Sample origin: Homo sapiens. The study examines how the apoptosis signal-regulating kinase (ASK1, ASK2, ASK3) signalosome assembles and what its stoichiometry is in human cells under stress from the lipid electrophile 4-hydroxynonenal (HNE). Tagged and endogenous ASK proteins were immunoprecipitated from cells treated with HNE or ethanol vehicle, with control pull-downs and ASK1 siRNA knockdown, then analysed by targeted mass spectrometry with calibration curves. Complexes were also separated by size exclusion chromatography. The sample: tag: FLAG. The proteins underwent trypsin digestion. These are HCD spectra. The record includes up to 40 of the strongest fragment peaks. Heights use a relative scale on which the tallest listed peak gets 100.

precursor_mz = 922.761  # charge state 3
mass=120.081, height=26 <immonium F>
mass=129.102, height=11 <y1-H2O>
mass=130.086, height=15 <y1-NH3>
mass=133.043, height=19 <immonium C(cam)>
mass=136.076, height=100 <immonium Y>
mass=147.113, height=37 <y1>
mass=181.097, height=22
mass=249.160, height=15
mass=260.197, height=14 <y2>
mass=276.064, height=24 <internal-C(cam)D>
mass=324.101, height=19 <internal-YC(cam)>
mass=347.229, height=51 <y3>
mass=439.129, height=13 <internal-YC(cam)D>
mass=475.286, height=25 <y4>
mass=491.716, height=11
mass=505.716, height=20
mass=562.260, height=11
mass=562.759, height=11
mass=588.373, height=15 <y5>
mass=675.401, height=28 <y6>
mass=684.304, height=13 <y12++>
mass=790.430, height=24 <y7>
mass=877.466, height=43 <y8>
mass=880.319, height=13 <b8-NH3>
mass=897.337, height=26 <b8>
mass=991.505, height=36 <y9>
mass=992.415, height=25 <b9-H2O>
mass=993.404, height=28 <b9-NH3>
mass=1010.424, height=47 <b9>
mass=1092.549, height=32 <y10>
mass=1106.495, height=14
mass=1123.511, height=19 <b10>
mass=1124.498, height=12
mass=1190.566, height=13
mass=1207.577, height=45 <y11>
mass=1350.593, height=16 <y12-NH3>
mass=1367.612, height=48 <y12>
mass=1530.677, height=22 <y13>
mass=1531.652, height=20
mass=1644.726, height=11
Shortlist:
1) ESFSM(ox)ANNIILYC(cam)DTNSDSLQSLK, probability 0.99
Modifications: oxidation on M5 and carbamidomethylation on C13 | Calculated mass: 2765.2524 Da | Share of listed intensity explained: 84% | Bonds covered: 16 of 23 | Neutral mass: 2765.261 Da